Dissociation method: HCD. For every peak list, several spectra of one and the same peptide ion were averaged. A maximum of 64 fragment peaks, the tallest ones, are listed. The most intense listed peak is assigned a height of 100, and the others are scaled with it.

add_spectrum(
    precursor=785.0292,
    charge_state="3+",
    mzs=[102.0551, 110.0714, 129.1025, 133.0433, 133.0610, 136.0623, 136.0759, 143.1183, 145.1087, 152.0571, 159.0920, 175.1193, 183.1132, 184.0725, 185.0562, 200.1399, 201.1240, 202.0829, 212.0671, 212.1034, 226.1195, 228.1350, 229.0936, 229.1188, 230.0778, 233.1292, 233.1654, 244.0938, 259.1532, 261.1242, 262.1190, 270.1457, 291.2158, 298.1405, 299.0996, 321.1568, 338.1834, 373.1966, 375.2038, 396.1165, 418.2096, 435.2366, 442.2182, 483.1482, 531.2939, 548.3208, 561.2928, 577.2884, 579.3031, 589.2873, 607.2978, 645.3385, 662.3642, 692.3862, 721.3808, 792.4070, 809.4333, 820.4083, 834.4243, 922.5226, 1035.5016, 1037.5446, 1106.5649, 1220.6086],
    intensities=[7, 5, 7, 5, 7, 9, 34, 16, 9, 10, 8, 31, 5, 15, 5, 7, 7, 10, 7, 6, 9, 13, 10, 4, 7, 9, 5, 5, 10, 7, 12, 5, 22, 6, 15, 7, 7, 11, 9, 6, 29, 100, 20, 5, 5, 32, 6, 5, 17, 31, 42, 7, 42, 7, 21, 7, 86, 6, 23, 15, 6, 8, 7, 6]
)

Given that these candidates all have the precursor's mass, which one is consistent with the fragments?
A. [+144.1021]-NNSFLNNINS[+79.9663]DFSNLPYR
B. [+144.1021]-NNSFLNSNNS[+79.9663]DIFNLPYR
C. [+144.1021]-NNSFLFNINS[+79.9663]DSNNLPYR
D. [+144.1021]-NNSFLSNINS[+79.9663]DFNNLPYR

[+144.1021]-NNSFLNSNNS[+79.9663]DIFNLPYR (B).

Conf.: 98%
Fragment annotation: 136.0759 immonium Y, 145.1087 intact tag, 175.1193 y1+, 184.0725 int NS-H2O, 200.1399 int LN-CO, 201.1240 int DI-CO, 202.0829 int NS, 228.1350 int LN, 229.0936 int NN, 229.1188 int DI, 233.1292 int PY-CO, 259.1532 b1+, 261.1242 int PY, 262.1190 int FN, 321.1568 y2-NH3+, 338.1834 y2+, 373.1966 b2+, 375.2038 int FLN, 396.1165 int S[+79.9663]DI, 418.2096 y3-NH3+, 435.2366 y3+, 442.2182 b3-H2O+, 531.2939 y4-NH3+, 548.3208 y4+, 579.3031 a4+, 589.2873 b4-H2O+, 607.2978 b4+, 645.3385 y5-NH3+, 662.3642 y5+, 792.4070 y6-NH3+, 809.4333 y6+, 834.4243 b6+, 922.5226 y7+, 1035.5016 b8+, 1037.5446 y8+, 1106.5649 y9-H3PO4+, 1220.6086 y10-H3PO4+